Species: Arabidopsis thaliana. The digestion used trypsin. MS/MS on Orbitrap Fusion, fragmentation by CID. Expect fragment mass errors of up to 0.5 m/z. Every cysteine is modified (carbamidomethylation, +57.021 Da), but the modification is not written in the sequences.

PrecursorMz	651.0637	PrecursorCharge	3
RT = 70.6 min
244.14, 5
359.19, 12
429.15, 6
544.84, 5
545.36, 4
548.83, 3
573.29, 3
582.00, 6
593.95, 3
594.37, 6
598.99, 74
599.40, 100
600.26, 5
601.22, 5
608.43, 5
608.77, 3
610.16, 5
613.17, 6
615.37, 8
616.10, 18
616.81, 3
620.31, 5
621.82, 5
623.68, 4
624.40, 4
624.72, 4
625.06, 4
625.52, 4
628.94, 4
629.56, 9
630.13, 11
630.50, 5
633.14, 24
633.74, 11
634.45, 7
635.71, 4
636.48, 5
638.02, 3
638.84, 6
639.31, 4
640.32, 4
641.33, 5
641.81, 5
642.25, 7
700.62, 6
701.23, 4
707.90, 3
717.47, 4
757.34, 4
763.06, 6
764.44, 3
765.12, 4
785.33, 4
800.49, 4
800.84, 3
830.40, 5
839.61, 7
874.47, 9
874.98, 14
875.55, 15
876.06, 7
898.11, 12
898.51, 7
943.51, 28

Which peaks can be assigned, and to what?
633.14 [y5], 874.47 [y7 +KL], 544.84 [y9²⁺ +TI], 630.13 [y11²⁺ +LG], 898.11 [y17²⁺], 599.40 [y17³⁺], 594.37 [b7], 615.37 [y5-H2O]

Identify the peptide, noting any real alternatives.
GVPAVIGVLGTIKLPYPTR - confident, 99%